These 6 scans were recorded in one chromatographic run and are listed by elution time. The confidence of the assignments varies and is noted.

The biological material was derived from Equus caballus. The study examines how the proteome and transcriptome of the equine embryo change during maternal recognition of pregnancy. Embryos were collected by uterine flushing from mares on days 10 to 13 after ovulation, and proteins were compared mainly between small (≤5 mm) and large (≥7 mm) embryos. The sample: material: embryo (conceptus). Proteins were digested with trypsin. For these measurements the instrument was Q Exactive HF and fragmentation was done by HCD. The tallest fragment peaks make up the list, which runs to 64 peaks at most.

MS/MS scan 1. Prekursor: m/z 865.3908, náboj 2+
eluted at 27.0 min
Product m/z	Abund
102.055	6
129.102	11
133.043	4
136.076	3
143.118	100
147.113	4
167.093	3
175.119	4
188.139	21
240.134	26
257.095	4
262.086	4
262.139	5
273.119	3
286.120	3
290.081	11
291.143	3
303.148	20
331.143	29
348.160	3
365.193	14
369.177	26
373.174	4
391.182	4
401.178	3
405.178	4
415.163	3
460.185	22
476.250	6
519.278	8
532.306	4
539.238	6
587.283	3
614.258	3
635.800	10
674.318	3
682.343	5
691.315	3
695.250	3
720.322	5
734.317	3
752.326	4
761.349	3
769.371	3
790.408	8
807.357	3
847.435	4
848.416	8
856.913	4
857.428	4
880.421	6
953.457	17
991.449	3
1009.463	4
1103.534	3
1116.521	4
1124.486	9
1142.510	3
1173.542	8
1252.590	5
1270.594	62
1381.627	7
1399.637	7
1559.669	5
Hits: {"[Carbamidomethyl]-IC[Carbamidomethyl]EPGYSPSYKEDK": "90%"}
Peak identities:
- 102.055: E immonium
- 129.102: y1-H2O
- 133.043: C(cam) immonium
- 136.076: Y immonium
- 143.118: a1
- 147.113: y1
- 262.086: internal-C[Carbamidomethyl]E-CO
- 262.139: y2
- 290.081: internal-C[Carbamidomethyl]E
- 303.148: a2
- 331.143: b2
- 373.174: y3-H2O
- 391.182: y3
- 405.178: internal-PGYS
- 460.185: b3
- 476.250: internal-PSYK
- 519.278: y4
- 614.258: b5
- 635.800: y11^2
- 682.343: y5
- 691.315: y12-H2O^2
- 720.322: internal-PSYKED
- 769.371: y6
- 848.416: y7-H2O
- 953.457: y8
- 1116.521: y9
- 1173.542: y10
- 1252.590: y11-H2O
- 1270.594: y11
- 1381.627: y12-H2O
- 1399.637: y12
- 1559.669: y13

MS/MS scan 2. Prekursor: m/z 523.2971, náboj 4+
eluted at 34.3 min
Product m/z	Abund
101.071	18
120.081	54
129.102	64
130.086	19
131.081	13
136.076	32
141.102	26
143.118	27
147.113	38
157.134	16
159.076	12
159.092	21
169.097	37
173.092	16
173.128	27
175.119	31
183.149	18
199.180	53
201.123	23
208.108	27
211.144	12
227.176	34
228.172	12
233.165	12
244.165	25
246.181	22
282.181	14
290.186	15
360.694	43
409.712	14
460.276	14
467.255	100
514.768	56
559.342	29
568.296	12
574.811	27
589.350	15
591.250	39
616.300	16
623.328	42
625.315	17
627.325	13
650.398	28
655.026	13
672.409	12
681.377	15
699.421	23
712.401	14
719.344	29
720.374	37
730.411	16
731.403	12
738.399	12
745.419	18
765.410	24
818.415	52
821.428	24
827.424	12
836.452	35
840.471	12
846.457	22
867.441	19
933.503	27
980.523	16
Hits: {"KISSVQSIVPALEIANAH[Carbamidomethyl]R": "25%", "KISSVQSIVPALE[Carbamidomethyl]IANAHR": "10%"}
These differ only in where the modification sits.
Peak identities (best match):
- 101.071: Q immonium
- 175.119: y1
- 574.811: y10^2
- 625.315: y5
- 712.401: b7-H2O
- 730.411: b7
- 738.399: y6
- 867.441: y7
- 980.523: y8

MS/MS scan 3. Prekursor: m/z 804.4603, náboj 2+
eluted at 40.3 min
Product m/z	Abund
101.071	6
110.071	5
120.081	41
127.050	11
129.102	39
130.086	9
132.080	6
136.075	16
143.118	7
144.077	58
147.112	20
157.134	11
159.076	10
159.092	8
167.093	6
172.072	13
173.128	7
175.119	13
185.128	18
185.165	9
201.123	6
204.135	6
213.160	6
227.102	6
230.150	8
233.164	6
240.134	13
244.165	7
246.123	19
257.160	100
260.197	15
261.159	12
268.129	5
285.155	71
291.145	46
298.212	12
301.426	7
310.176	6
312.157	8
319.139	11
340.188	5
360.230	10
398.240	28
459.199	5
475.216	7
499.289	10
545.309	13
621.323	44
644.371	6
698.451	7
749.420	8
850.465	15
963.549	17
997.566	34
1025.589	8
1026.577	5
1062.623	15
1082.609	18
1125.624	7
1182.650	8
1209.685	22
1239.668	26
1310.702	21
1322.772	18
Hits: {"ALIAGGGAPE[Carbamidomethyl]IELALR": "20%", "ALIAGGGAPEIE[Carbamidomethyl]LALR": "20%"}
These differ only in where the modification sits.
Peak identities (best match):
- 157.134: a2
- 175.119: y1
- 185.128: b2
- 298.212: b3
- 499.289: y8^2
- 997.566: y8
- 1125.624: y10
- 1182.650: y11
- 1239.668: y12
- 1310.702: y13

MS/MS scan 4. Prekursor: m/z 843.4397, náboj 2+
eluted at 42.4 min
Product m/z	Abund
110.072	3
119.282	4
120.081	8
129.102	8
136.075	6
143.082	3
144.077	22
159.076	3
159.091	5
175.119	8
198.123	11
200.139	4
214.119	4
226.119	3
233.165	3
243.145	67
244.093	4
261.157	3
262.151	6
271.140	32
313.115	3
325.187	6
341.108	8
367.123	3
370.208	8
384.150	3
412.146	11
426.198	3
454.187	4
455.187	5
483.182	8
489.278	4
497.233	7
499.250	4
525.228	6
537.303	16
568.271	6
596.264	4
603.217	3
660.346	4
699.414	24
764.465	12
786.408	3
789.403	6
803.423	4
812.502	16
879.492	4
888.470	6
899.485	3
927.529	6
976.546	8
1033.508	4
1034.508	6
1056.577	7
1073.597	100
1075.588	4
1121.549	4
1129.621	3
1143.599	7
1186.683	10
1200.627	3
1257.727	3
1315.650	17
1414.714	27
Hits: {"AANN[Deamidated]GALPPDLSYIIR": "45%", "AAN[Deamidated]NGALPPDLSYIIR": "40%"}
These differ only in where the modification sits.
Peak identities (best match):
- 136.075: Y immonium
- 143.082: b2
- 175.119: y1
- 244.093: internal-N[Deamidated]GA
- 412.146: b5-NH3
- 483.182: b6-NH3
- 537.303: y9^2
- 596.264: b7-NH3
- 764.465: y6
- 879.492: y7
- 976.546: y8
- 1056.577: y9-NH3
- 1073.597: y9
- 1186.683: y10
- 1257.727: y11

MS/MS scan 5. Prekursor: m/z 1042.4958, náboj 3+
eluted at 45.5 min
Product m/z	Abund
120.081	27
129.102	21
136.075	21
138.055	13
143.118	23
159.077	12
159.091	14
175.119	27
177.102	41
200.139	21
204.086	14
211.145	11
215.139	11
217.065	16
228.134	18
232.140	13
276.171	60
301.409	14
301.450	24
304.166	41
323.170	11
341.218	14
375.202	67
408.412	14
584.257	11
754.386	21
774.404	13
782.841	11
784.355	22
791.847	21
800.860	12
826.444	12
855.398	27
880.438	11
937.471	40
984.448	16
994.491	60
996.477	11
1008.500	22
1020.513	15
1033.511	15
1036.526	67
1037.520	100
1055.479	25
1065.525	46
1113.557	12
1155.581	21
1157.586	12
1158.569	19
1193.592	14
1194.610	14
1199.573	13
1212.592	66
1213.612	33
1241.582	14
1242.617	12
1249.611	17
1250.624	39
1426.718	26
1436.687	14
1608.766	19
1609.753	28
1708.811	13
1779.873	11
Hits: {"AEPPQC[Carbamidomethyl]TSLAWSADGQTLFAGYTD[Carbamidomethyl]NLVR": "35%"}
Peak identities:
- 120.081: F immonium
- 136.075: Y immonium
- 159.091: W immonium
- 175.119: y1
- 323.170: internal-PPQ
- 774.404: y6
- 855.398: y15-NH3^2
- 937.471: y7
- 984.448: b9
- 994.491: y8
- 1055.479: b10
- 1065.525: y9
- 1194.610: y10-H2O
- 1212.592: y10
- 1241.582: b11
- 1426.718: y12
- 1708.811: y15-H2O
- 1779.873: y16-H2O

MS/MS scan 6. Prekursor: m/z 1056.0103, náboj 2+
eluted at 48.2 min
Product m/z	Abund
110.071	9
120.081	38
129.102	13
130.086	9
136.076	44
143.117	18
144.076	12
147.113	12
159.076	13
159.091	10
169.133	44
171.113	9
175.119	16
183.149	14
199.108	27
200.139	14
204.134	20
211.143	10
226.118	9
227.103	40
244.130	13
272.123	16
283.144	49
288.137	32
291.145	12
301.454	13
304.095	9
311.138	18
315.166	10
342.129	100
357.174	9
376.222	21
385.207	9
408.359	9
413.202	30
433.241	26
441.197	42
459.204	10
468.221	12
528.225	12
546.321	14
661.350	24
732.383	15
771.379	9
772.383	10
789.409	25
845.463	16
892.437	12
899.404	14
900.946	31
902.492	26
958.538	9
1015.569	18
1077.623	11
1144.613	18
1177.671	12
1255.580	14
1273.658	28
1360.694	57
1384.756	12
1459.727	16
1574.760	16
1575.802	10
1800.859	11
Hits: no confident match